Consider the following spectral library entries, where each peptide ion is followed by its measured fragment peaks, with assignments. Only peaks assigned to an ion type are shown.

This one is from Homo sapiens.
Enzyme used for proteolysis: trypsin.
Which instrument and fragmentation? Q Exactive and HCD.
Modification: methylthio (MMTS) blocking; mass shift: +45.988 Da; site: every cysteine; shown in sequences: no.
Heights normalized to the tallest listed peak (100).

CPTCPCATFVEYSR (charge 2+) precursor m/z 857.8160
1) 120.0811 6 "imm. F"
2) 136.0753 6 "imm. Y"
3) 181.0975 10 "internal PT-H2O"
4) 199.1079 8 "internal PT"
5) 219.0617 36 "a2"
6) 247.0566 32 "b2"
7) 318.0933 8 "internal PCA"
8) 330.0937 63 "b3-H2O"
9) 348.1050 18 "b3"
10) 425.2124 11 "y3"
11) 554.2552 10 "y4"
12) 653.3167 11 "y5"
13) 972.4771 17 "y8"
14) 1218.5378 100 "y10"
15) 1367.5157 16 "y11"
Confidence: 99%